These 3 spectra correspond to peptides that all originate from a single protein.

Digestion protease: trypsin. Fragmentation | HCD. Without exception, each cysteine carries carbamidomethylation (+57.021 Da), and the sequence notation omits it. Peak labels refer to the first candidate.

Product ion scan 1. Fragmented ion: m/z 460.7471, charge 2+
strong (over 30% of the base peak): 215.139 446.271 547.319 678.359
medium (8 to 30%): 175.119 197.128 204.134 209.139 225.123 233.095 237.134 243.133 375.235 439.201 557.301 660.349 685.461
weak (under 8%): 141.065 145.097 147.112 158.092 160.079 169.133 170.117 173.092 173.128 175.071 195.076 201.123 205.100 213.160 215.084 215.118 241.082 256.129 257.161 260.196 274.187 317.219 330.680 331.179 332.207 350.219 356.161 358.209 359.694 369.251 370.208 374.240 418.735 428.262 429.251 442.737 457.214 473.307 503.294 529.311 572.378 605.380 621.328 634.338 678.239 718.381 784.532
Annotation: {"y1": 175.12, "y2": 274.19, "y3": 375.24, "y4": 446.27, "y5": 547.32, "y6": 678.36, "b2": 243.13, "y1-NH3": 158.09, "y2-NH3": 257.16, "y3-NH3": 358.21, "y4-H2O": 428.26, "y5-H2O": 529.31, "y6-H2O": 660.35, "y6-H2O 2+": 330.68, "b2-H2O": 225.12, "b3-H2O": 356.16, "b4-H2O": 457.21, "a2": 215.14, "int. TA-CO": 145.10, "int. TA": 173.09, "int. TV-CO": 173.13, "int. TV": 201.12, "int. MT-CO": 205.10, "int. MT-H2O": 215.08, "int. MT": 233.10}
Ranking:
- ELMTATVR 99%
Apparently also in the isolation window: HVIVVGLGK/2 at m/z 461.30, with y1 147.11, y2 204.13, b2 237.13, y3 317.22, b3 350.22, y4 374.24, y5 473.31, y6 572.38, b6 605.38, y7 685.46, y8 784.53

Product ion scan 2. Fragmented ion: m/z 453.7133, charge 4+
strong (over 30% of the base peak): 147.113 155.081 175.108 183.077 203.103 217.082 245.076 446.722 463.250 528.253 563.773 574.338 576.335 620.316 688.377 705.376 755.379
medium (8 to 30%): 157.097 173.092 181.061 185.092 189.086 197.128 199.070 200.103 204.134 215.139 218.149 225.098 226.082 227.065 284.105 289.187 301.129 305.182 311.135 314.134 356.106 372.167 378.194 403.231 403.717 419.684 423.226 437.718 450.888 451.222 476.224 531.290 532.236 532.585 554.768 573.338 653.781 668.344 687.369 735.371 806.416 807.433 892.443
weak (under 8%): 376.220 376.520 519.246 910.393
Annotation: {"y1": 147.11, "y2": 218.15, "y3": 289.19, "y4": 403.23, "y5": 531.29, "y6": 668.34, "y7": 755.38, "y7 2+": 378.19, "y8": 892.44, "y8 2+": 446.72, "y9 2+": 528.25, "y10 2+": 563.77, "y11 2+": 620.32, "b14 3+": 532.24, "y8-H2O 2+": 437.72, "y9-H2O 2+": 519.25, "y10-H2O 2+": 554.77, "b2-H2O": 183.08, "b3-H2O": 311.14, "a2": 173.09, "int. AYH": 372.17}
Ranking:
- EAQDELAYHSHQNAAK 99%
Apparently also in the isolation window: TTELSATGK/2 at m/z 454.24, with b2 203.10, y2 204.13, y3 305.18, y4 376.22, y5 463.25, y6 576.34, y7 705.38

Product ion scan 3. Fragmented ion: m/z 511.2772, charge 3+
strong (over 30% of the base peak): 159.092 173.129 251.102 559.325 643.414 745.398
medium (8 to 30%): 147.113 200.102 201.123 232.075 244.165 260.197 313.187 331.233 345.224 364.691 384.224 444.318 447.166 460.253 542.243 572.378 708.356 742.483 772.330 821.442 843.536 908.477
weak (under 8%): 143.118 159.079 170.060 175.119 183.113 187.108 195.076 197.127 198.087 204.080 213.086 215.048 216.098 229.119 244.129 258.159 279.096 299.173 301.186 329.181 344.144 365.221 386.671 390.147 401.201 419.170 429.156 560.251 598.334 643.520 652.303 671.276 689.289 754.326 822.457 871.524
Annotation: {"y1": 147.11, "y2": 260.20, "y3": 331.23, "y4": 444.32, "y5": 572.38, "y6": 643.41, "y7": 742.48, "y8": 843.54, "b2": 232.08, "b4": 390.15, "b5": 447.17, "b6": 560.25, "b7": 689.29, "b5-H2O": 429.16, "b6-H2O": 542.24, "b7-H2O": 671.28, "b8-H2O": 772.33, "a2": 204.08, "a5": 419.17, "int. GTG-H2O": 198.09, "int. GTG": 216.10, "int. VAQ": 299.17, "int. AQI": 313.19, "int. GTGL": 329.18, "int. AQIA": 384.22, "int. TGLE": 401.20}
Ranking:
- ACGTGLETVAQIALK 99%

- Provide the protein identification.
  Acetyl-CoA acetyltransferase (B9G79_08785, A0A1Z3N869, Bdellovibrio bacteriovorus).

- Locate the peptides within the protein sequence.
  ELMTATVR (34-41), ACGTGLETVAQIALK (93-107), EAQDELAYHSHQNAAK (195-210).

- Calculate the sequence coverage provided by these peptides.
  That is 39 of 427 residues, so 9%.